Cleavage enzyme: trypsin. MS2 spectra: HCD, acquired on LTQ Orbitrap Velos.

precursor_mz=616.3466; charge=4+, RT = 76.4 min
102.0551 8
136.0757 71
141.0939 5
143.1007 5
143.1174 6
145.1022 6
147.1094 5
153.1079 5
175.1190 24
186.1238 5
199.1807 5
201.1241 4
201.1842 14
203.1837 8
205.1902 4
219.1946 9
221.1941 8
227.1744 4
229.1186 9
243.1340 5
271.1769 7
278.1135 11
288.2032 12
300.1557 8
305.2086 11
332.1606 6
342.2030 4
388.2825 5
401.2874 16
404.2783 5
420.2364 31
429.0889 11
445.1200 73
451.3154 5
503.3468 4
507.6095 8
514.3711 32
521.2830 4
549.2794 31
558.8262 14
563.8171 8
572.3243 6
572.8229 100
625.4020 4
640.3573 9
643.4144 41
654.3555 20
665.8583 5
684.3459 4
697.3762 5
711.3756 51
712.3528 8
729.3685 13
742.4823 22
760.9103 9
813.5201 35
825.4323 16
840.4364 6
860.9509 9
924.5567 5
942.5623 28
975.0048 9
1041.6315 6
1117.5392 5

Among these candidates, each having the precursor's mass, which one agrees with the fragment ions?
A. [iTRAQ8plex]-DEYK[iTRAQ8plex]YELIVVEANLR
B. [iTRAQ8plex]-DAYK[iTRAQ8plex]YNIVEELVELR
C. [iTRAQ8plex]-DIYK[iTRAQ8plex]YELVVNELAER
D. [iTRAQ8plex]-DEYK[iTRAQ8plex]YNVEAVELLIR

(D)
Count of matched b and y ions: 7 for A, 4 for B, 2 for C and 19 for D.

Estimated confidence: 99%
Matched peaks:
- immonium E, 102.0551
- immonium Y, 136.0757
- y1, 175.1190
- internal-LL-CO, 199.1807
- internal-VE-CO, 201.1241
- internal-LL, 227.1744
- internal-VE, 229.1186
- internal-EL, 243.1340
- y2-NH3, 271.1769
- internal-YN, 278.1135
- y2, 288.2032
- internal-VEA, 300.1557
- intact tag, 305.2086
- internal-VEL, 342.2030
- y3, 401.2874
- b1, 420.2364
- y4, 514.3711
- a2, 521.2830
- b2, 549.2794
- b4-H2O 2+, 563.8171
- b4 2+, 572.8229
- y5-H2O, 625.4020
- y5, 643.4144
- b5 2+, 654.3555
- a3, 684.3459
- b6 2+, 711.3756
- b3, 712.3528
- y6, 742.4823
- b7 2+, 760.9103
- y7, 813.5201
- b8 2+, 825.4323
- b9 2+, 860.9509
- y8-H2O, 924.5567
- y8, 942.5623
- b11 2+, 975.0048
- y9, 1041.6315